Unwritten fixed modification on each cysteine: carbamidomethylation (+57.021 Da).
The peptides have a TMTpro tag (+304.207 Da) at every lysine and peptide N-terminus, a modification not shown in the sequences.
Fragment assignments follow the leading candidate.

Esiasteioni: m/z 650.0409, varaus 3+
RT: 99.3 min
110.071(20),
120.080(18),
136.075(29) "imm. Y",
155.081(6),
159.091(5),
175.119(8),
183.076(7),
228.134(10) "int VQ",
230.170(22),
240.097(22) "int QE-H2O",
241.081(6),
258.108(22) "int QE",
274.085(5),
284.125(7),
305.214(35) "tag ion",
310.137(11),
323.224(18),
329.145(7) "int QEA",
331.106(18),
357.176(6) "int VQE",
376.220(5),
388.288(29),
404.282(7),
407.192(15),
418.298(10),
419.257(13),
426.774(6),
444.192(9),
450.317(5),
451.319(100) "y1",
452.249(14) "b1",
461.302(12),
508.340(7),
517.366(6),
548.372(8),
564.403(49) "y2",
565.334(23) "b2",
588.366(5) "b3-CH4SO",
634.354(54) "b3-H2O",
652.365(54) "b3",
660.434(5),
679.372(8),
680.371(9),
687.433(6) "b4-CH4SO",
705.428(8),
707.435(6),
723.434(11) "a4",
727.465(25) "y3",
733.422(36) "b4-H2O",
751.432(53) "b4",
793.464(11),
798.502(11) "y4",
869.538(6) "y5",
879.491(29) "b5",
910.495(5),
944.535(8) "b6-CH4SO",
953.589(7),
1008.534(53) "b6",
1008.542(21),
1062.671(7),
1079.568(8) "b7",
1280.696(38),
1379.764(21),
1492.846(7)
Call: M[Oxidation]LSVQEAAAYLK
Posterior probability: 99%
Modifications: oxidation on M1
Elemental formula: C75[13C]14H148N16[15N]4O25S
Theoretical neutral mass: 1947.0996 Da
Bonds covered: 11 of 11
Protein: Inner nuclear membrane protein Man1 (Lemd3, Q9WU40)
Residues: 564-575
Organism: Mus musculus
Neutral mass: 1947.101 Da

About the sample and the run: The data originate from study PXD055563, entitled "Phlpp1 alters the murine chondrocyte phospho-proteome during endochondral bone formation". The sample is from Mus musculus. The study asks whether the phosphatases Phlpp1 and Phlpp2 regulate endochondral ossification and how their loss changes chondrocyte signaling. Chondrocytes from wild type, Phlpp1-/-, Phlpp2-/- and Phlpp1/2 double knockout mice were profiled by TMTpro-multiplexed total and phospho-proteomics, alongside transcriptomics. The sample: material: chondrocytes; extract: total protein (unenriched); fraction: 10. Protease used: trypsin. Instrument used: Orbitrap Fusion Lumos.